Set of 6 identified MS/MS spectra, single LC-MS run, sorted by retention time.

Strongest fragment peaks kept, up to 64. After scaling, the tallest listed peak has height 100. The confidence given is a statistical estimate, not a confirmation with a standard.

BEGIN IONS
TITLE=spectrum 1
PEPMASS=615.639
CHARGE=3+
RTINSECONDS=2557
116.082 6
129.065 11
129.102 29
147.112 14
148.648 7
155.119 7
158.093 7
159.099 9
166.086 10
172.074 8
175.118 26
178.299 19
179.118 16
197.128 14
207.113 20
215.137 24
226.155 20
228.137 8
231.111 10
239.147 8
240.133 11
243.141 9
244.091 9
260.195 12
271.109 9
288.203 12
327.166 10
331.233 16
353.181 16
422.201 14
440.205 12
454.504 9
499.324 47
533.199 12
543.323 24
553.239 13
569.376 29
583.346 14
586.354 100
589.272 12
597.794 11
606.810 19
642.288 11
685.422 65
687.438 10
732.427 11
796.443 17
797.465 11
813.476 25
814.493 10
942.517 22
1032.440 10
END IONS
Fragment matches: y6 = 586.354, y7 = 685.422, y5 = 499.324, y1-H2O = 129.102, y8 = 813.476, a2 = 215.137, y9 = 942.517, y8-NH3 = 796.443, b3-H2O = 353.181, y3 = 331.233, y1 = 147.112, y2 = 260.195, b5 = 589.272, b6-H2O = 642.288, int. PAA = 240.133, b9 = 1032.440, int. SPAA = 327.166, int. DQ = 244.091
Putative peptide: ELQSMADQEQVSPAAIK
How sure: confident, 99%

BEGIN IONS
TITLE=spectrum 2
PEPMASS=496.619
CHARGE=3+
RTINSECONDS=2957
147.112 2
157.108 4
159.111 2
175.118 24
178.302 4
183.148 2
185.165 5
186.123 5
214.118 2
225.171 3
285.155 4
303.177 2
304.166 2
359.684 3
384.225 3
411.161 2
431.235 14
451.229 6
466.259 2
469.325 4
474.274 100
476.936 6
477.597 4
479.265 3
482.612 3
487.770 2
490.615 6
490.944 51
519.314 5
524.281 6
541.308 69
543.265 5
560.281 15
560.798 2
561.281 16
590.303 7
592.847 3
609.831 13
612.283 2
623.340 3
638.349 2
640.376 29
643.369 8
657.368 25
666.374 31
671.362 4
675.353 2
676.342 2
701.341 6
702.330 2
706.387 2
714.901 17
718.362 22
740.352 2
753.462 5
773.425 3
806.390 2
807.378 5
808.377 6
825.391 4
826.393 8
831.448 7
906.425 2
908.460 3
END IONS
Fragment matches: y7++ = 474.274, b5 = 541.308, precursor-NH3+++ = 490.944, y11++ = 666.374, b6 = 640.376, b11++ = 657.368, y1 = 175.118, y5-NH3 = 718.362, y10++ = 609.831, y6-NH3 = 831.448, y4-NH3 = 590.303, b5-NH3 = 524.281, y3 = 451.229, precursor-H2O+++ = 490.615, b7 = 753.462, b9++ = 519.314, y1-H2O = 157.108, b10++ = 592.847, y5-NH3++ = 359.684
Putative peptide: RLVGDVIQRFER
How sure: confident, 99%

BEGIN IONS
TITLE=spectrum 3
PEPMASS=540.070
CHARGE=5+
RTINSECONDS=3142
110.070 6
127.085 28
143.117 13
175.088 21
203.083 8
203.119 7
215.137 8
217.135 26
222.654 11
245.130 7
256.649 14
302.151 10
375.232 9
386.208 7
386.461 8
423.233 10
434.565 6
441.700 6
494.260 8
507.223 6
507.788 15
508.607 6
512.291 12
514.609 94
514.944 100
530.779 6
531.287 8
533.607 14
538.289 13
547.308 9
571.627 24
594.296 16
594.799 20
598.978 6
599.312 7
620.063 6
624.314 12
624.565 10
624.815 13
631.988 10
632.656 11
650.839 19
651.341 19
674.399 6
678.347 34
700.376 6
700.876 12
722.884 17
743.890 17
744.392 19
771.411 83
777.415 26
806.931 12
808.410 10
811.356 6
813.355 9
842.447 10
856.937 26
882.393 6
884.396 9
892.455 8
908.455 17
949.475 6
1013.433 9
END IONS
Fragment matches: y14+++ isotope = 514.944, y14+++ = 514.609, y14++ = 771.411, a2 = 175.088, y13++ = 722.884, y4++ = 256.649, y15+++ = 538.289, y15++ = 806.931, y4 = 512.291, int. MIG = 302.151, y7++ = 423.233, y16++ = 842.447, b8 = 813.355, b9 = 884.396, b10 = 1013.433, y3 = 375.232, b2 = 203.083, b10++ = 507.223, imm H = 110.070
Putative peptide: AMIGHTDSAEAAPGTIRGDFSVHISR
How sure: probable, 90%

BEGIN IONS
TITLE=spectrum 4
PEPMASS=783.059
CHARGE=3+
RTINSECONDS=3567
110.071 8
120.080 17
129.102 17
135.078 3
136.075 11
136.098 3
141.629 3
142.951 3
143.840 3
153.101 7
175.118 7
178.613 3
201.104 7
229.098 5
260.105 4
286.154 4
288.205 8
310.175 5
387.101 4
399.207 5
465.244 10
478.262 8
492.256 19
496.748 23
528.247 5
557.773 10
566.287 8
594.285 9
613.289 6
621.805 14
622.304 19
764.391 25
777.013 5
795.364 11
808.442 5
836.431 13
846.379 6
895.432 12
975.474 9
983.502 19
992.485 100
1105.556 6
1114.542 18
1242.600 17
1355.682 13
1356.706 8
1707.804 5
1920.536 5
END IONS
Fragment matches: y9 = 992.485, y7 = 764.391, y9++ = 496.748, b9++ = 492.256, b11++ isotope = 622.304, b9 = 983.502, b10 = 1114.542, imm F = 120.080, y1-H2O = 129.102, b11 = 1242.600, b11++ = 621.805, b12 = 1355.682, b8 = 836.431, y8 = 895.432, y4 = 465.244, b10++ = 557.773, y5 = 594.285, imm H = 110.071, int. PM-CO = 201.104, y10 = 1105.556, b11-NH3++ = 613.289, int. PMGLE = 528.247, a8 = 808.442, int. PM = 229.098, int. IPMG = 399.207, int. MQ = 260.105
Putative peptide: SKLNHNAAFMQIPMGLEGNFK
How sure: probable, 90%

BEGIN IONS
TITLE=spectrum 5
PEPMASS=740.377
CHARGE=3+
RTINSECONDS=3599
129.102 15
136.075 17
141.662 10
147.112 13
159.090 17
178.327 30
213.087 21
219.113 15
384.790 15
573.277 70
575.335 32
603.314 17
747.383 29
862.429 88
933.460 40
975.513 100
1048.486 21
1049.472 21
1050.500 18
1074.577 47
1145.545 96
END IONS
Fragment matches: b9 = 975.513, y10 = 1145.545, b8 = 862.429, y10++ = 573.277, b10 = 1074.577, y8 = 933.460, y5 = 575.335, y7 = 747.383, y9 = 1048.486, int. PD = 213.087, b5 = 603.314, imm Y = 136.075, imm W = 159.090, y1-H2O = 129.102, y1 = 147.112
Putative peptide: KPDYVTTGIVPDWGDSIEVK
How sure: probable, 90%

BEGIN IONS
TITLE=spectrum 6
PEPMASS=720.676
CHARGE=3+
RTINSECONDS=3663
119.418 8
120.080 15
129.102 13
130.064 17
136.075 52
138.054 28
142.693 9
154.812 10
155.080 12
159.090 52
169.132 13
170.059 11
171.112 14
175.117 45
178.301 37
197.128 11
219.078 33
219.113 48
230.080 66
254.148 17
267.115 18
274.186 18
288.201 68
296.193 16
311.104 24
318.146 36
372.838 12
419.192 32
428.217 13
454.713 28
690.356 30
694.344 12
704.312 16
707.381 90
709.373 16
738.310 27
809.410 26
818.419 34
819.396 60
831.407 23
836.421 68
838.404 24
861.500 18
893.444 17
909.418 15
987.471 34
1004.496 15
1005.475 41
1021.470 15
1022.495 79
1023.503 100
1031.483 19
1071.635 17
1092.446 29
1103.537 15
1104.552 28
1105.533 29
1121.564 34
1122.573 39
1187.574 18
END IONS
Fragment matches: y8 isotope = 1023.503, y6 = 707.381, y8 = 1022.495, y7 = 836.421, y7-NH3 = 819.396, imm Y = 136.075, imm W = 159.090, y1 = 175.117, y8-NH3 = 1005.475, y9 isotope = 1122.573, y9 = 1121.564, y7-H2O = 818.419, y6-NH3 = 690.356, y9-NH3 = 1104.552, b7 = 738.310, b2 = 311.104, y2 = 274.186, int. GPV = 254.148, int. PVV = 296.193, y8-H2O = 1004.496
Putative peptide: YM[Oxidation]SSGPVVAMVWEGYNVVR
How sure: probable, 90%

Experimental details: This sample is of Homo sapiens origin. Sample conditions: strain: HEK293T; material: cells; treatment: bait: NME4. The protease here was trypsin. The mass spectrometer used was Q Exactive HF, with HCD as the fragmentation method.